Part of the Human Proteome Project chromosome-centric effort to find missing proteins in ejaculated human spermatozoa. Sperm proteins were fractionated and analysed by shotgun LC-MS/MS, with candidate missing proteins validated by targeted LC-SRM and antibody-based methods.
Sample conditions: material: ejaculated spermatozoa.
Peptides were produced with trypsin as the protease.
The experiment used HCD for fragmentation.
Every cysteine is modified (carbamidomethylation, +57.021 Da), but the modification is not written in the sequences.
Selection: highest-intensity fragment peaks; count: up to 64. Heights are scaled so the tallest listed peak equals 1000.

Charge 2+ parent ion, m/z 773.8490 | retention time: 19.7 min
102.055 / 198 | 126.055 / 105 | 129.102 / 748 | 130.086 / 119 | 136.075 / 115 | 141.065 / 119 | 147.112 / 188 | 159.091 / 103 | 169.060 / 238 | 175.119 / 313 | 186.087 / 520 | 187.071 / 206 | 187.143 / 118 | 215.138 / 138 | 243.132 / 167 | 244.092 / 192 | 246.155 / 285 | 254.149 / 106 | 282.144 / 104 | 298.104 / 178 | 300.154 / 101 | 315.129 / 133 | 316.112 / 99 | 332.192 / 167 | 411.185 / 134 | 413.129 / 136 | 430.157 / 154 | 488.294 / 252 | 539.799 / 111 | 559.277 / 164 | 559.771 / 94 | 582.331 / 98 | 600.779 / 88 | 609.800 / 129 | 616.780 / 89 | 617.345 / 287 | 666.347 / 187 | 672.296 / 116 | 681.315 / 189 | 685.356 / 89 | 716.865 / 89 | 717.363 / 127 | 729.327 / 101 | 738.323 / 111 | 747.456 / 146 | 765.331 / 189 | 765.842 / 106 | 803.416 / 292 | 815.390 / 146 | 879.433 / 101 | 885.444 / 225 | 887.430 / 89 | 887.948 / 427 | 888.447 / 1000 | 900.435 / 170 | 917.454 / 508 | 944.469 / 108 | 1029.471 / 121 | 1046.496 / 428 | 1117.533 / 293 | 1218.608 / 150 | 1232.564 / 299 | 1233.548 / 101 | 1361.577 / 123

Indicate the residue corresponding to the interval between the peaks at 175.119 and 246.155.
Delta = 71.036; match: alanine (A) (residue mass 71.037).

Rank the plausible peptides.
ANEDAENWENKAR (99%)

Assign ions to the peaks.
y1 175.119
y2 246.155
y4 488.294
y5 617.345
y6 803.416
y7 917.454
y8 1046.496
y9 1117.533
y9 2+ 559.277
y10 1232.564
y10 2+ 616.780
y11 2+ 681.315
y12 2+ 738.323
b2 186.087
b3 315.129
b4 430.157
y7-NH3 900.435
y8-NH3 1029.471
y11-H2O 2+ 672.296
y12-H2O 2+ 729.327
b2-NH3 169.060
b3-NH3 298.104
b4-NH3 413.129
parent-NH3 2+ 765.331
internal DA 187.071
internal NE 244.092
internal EDA 316.112
imm E 102.055
imm W 159.091

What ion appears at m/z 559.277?
The annotation at m/z 559.277 is y9 2+, which stands for the last 9 residues (AENWENKAR), charge 2+.

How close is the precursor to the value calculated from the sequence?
+1.7 ppm, based on a calculated m/z of 773.8477.

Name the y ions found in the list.
y1, y2, y4, y5, y6, y7, y8, y9, y10, y11 and y12.